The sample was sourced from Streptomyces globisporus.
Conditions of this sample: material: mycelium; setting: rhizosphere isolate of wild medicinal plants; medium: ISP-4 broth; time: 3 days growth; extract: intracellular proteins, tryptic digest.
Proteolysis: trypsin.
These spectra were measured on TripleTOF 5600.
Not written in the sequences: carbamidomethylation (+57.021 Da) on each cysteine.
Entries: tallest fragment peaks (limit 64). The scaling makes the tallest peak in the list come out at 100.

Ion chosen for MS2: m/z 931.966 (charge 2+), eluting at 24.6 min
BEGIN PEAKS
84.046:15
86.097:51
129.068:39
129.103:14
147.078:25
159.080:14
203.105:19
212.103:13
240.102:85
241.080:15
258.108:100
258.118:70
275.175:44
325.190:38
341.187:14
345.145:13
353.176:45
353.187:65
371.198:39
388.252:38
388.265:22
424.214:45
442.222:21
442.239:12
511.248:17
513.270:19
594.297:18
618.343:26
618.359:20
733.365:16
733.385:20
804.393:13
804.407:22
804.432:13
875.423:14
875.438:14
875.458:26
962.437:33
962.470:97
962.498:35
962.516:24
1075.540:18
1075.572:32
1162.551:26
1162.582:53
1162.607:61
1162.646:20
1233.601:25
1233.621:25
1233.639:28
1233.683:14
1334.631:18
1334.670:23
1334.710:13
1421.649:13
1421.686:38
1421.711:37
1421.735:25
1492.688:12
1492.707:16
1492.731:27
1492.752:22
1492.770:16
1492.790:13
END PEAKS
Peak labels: 86.097 = imm. L/I; 129.103 = y1-H2O; 240.102 = b2-H2O; 241.080 = b2-NH3; 258.108 = b2; 275.175 = y3; 353.187 = b3-H2O; 371.198 = b3; 388.252 = y4; 424.214 = b4-H2O; 442.222 = b4; 511.248 = b5-H2O; 618.343 = y6; 733.365 = y7; 804.407 = y8; 875.438 = y9; 962.470 = y10; 1075.572 = y11; 1162.607 = y12; 1233.639 = y13; 1334.670 = y14; 1421.711 = y15; 1492.752 = y16
Proposed peptides:
1. EQIASTASISAADTEIGAK (confidence 99%)
Chemical formula: C77H131N21O32
Monoisotopic mass: 1861.9269 Da
Intensity explained: 49%
From protein: Chaperonin GroEL (groL, A0A423V5M7)
Protein's organism: Streptomyces globisporus